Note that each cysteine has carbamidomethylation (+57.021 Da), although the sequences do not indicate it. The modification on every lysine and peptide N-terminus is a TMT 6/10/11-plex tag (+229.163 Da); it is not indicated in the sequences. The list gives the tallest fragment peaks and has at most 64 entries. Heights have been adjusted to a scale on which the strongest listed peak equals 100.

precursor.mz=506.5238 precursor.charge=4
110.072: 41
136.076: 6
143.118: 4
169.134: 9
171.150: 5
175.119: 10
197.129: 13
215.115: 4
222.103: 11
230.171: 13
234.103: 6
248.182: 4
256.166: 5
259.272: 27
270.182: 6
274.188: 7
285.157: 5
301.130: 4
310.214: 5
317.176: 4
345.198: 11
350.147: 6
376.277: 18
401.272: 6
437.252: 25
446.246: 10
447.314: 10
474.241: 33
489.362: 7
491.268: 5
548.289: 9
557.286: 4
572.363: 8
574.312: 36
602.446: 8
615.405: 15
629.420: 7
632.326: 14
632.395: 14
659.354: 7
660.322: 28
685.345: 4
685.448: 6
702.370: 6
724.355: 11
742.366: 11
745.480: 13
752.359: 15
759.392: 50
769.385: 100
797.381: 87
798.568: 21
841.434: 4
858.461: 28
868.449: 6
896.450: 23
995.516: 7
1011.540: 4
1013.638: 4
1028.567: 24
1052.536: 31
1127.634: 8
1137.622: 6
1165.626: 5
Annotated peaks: 175.119 y1 +R, 274.188 y2 +V, 437.252 y3 +Y, 574.312 y4 +H, 702.370 y5 +Q, 759.392 y6 +G, 858.461 y7 +V, 1028.567 y9 +GL, 1127.634 y10 +V, 345.198 b1 +D, 474.241 b2 +E, 660.322 b3 +W, 797.381 b4 +H, 896.450 b5 +V, 995.516 b6 +V, 1052.536 b7 +G, 1165.626 b8 +L, 557.286 y4-NH3, 685.345 y5-NH3, 742.366 y6-NH3, 841.434 y7-NH3, 1011.540 y9-NH3, 446.246 a2, 632.326 a3, 769.385 a4, 868.449 a5, 1137.622 a8, 256.166 internal VVG, 270.182 internal VGL, 285.157 internal VGQ, 301.130 internal HY, 110.072 Imm-H, 136.076 Imm-Y, 230.171 intact tag
Proposed peptide: DEWHVVGLVGQHYVR
ID confidence: very high
Modifications: only the fixed ones; Calculated monoisotopic mass: 2022.0638 Da; Explained intensity: 70%; Cleavages seen: 14 of 14; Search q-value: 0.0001; Source protein: Putative phage-related protein YobO (yobO, O34433); Position in protein: 743-757; Protein's organism: Bacillus subtilis; Neutral mass: 2022.066 Da; Residues whose order the peaks leave open: none

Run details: Derived from Bacillus subtilis PY79. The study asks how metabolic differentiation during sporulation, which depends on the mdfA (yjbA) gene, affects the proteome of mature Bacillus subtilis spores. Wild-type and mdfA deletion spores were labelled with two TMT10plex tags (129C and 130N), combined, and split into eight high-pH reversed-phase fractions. Experimental condition: strain: PY79; material: mature spores; extract: high pH reversed-phase peptide fraction; fraction: 4. The peptides result from digestion with trypsin. Instrument for these spectra: Orbitrap Fusion.